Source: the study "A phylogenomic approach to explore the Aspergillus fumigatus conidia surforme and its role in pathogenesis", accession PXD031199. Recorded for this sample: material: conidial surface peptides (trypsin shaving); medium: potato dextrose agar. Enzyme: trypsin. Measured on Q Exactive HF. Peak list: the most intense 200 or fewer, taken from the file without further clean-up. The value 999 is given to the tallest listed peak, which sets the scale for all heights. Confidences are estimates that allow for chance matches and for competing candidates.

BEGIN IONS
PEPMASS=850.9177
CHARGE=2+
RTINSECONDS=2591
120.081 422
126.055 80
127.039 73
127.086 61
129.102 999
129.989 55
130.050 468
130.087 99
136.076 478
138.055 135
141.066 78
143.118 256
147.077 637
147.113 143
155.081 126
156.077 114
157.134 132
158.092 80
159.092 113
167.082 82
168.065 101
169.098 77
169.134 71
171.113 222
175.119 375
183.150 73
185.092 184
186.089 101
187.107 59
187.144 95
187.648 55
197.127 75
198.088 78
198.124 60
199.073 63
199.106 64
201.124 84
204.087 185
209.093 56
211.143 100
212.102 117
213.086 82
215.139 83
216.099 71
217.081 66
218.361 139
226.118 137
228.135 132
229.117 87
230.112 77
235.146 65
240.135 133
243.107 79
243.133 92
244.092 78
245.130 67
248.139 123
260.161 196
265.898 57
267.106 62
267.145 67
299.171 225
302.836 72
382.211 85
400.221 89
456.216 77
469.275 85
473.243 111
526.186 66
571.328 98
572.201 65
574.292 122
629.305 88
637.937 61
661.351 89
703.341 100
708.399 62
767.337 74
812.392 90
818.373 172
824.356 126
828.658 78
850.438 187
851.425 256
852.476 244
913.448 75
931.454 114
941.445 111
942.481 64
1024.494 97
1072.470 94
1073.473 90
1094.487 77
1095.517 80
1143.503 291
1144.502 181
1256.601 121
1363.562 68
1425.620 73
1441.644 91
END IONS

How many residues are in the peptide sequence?
It contains 16 residues.

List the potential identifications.
AVQTFAGHESDINAIQ
Estimated probability: 99%

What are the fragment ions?
120.081: imm F, 130.050: y1-NH3, 143.118: a2, 147.077: y1, 171.113: b2, 243.133: y2-NH3, 260.161: y2, 299.171: b3, 382.211: b4-H2O, 400.221: b4, 812.392: b8, 913.448: a9, 941.445: b9, 1143.503: b11, 1144.502: b11+i, 1256.601: b12

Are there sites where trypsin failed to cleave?
No missed cleavages.